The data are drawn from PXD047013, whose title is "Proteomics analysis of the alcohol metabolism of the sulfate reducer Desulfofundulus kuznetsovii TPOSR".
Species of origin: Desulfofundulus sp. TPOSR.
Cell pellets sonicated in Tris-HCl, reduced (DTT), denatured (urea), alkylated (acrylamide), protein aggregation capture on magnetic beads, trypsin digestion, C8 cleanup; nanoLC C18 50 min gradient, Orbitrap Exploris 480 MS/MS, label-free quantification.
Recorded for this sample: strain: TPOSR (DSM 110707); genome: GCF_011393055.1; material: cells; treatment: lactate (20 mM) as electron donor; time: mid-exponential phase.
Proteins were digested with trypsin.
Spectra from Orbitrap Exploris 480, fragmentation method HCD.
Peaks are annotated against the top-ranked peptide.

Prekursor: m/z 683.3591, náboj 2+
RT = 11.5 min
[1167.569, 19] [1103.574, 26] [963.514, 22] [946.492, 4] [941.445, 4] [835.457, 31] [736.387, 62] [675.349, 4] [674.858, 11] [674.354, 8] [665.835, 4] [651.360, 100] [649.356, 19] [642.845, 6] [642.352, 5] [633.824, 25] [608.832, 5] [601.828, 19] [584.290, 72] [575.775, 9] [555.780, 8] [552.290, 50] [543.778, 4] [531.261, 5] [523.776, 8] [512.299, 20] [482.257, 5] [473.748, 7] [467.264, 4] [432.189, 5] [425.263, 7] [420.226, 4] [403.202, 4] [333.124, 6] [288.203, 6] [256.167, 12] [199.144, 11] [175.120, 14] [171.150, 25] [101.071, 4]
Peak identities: {"175.120": "y(1)", "288.203": "y(2)", "425.263": "y(3)", "512.299": "y(4)", "649.356": "y(5)", "736.387": "y(6)", "835.457": "y(7)", "963.514": "y(8)", "482.257": "y(8)^2+", "555.780": "y(9)^2+", "1167.569": "y(10)", "584.290": "y(10)^2+", "633.824": "y(11)^2+", "199.144": "b(2)", "256.167": "b(3)", "403.202": "b(4)", "531.261": "b(5)", "941.445": "b(9)", "946.492": "y(8)-NH3", "473.748": "y(8)-NH3^2+", "523.776": "y(9)-CH4SO^2+", "1103.574": "y(10)-CH4SO", "552.290": "y(10)-CH4SO^2+", "575.775": "y(10)-NH3^2+", "601.828": "y(11)-CH4SO^2+", "467.264": "b(5)-CH4SO", "171.150": "a(2)", "651.360": "prec-CH4SO^2+", "674.354": "prec-H2O^2+", "333.124": "int(GM(+15.99)Q)", "432.189": "int(VGM(+15.99)Q)", "101.071": "Q immonium", "674.858": "prec-H2O^2+ M+1"}
Sequence: VVGM(+15.99)QVSHSHIR (confident)
Molecular formula: C57H96N20O17S | Calculated mass: 1364.6983 Da | Precursor neutral mass: 1364.704 Da | Residues whose order the peaks leave open: none